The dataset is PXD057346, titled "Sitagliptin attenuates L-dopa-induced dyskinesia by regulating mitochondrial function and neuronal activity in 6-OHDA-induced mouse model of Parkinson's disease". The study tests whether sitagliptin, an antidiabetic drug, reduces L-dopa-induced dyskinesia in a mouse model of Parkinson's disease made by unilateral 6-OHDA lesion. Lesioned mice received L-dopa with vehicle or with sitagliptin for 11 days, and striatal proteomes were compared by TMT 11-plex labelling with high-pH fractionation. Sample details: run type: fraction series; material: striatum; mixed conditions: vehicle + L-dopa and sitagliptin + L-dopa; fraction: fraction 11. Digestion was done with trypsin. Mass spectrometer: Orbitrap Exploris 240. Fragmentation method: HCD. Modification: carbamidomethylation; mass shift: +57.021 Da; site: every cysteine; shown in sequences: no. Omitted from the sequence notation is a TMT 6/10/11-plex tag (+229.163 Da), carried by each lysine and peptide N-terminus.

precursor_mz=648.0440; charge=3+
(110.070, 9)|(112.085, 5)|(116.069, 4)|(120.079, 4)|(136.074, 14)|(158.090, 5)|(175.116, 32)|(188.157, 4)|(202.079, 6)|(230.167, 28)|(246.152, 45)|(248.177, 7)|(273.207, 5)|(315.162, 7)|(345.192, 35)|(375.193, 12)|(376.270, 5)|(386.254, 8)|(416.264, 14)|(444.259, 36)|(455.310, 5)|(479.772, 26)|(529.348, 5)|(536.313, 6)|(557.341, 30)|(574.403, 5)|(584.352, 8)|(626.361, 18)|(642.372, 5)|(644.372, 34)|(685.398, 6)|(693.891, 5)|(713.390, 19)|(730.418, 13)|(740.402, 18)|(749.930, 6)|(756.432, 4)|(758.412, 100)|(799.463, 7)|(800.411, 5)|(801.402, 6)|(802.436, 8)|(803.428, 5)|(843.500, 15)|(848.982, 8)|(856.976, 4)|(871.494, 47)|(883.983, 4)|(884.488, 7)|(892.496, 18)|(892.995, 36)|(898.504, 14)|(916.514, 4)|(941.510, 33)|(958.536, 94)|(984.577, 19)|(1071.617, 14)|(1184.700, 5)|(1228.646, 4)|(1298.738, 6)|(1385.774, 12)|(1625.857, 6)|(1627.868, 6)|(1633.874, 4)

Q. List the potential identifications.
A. DVLSNLIPKEQ[+0.9840]AR
Est. probability: 0.99
Competing matches: nothing close

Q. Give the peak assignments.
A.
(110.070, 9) [?]|(112.085, 5) [imm(R-NH3)]|(116.069, 4) [?]|(120.079, 4) [?]|(136.074, 14) [?]|(158.090, 5) [y1-NH3]|(175.116, 32) [y1]|(188.157, 4) [?]|(202.079, 6) [SN internal]|(230.167, 28) [cleaved tag]|(246.152, 45) [y2]|(248.177, 7) [?]|(273.207, 5) [?]|(315.162, 7) [LSN internal]|(345.192, 35) [b1]|(375.193, 12) [y3]|(376.270, 5) [?]|(386.254, 8) [?]|(416.264, 14) [a2]|(444.259, 36) [b2]|(455.310, 5) [PK internal]|(479.772, 26) [y6^2]|(529.348, 5) [a3]|(536.313, 6) [y7^2]|(557.341, 30) [b3]|(574.403, 5) [?]|(584.352, 8) [PKE internal]|(626.361, 18) [b4-H2O]|(642.372, 5) [?]|(644.372, 34) [b4]|(685.398, 6) [?]|(693.891, 5) [?]|(713.390, 19) [PKEQ[+0.9840] internal]|(730.418, 13) [a5]|(740.402, 18) [b5-H2O]|(749.930, 6) [y11^2]|(756.432, 4) [?]|(758.412, 100) [b5]|(799.463, 7) [y12^2]|(800.411, 5) [?]|(801.402, 6) [?]|(802.436, 8) [?]|(803.428, 5) [?]|(843.500, 15) [a6]|(848.982, 8) [b11^2]|(856.976, 4) [?]|(871.494, 47) [b6]|(883.983, 4) [?]|(884.488, 7) [?]|(892.496, 18) [?]|(892.995, 36) [?]|(898.504, 14) [?]|(916.514, 4) [?]|(941.510, 33) [y6-NH3]|(958.536, 94) [y6]|(984.577, 19) [b7]|(1071.617, 14) [y7]|(1184.700, 5) [y8]|(1228.646, 4) [?]|(1298.738, 6) [y9]|(1385.774, 12) [y10]|(1625.857, 6) [?]|(1627.868, 6) [?]|(1633.874, 4) [?]

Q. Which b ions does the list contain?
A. b1, b2, b3, b4, b5, b6, b7 and b11.

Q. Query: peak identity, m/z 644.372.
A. The ion b4 gives the peak at m/z 644.372; it corresponds to the first 4 residues (DVLS), charge 1+.

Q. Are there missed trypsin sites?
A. Yes: after K9 (1 in all).